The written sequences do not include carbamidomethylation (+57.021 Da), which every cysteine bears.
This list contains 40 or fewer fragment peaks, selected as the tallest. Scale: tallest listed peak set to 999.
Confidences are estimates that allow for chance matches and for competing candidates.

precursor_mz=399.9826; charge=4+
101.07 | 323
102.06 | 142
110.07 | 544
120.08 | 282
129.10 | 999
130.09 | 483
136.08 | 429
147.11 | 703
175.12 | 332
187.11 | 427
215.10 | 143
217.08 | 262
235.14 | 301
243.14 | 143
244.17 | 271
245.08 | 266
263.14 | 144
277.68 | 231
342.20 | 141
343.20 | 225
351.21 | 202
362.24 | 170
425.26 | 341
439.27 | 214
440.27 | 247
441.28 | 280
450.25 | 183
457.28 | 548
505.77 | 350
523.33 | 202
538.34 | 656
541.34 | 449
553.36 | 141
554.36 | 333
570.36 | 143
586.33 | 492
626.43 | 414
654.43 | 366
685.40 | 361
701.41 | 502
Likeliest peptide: NKITLQDVVSHSKK, near certain
Formula: C69H121N21O22 | Theoretical neutral mass: 1595.8995 Da | Precursor error: +1.1 ppm | Explained intensity: 44% | Cleavages seen: 8 of 13 | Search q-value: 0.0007 | Organism: Homo sapiens | Observed mass: 1595.901 Da
Marked peaks: 101.07 = immonium Q; 110.07 = immonium H; 129.10 = y1-H2O; 130.09 = y1-NH3; 147.11 = y1; 243.14 = b2; 343.20 = y6++; 362.24 = y3; 439.27 = b4-H2O; 450.25 = y8++; 457.28 = b4; 505.77 = y9-NH3++; 570.36 = b5; 586.33 = y5; 685.40 = y6

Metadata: organism=Homo sapiens. The proteins had been digested by trypsin. Spectra were acquired by HCD fragmentation; the instrument was Q Exactive.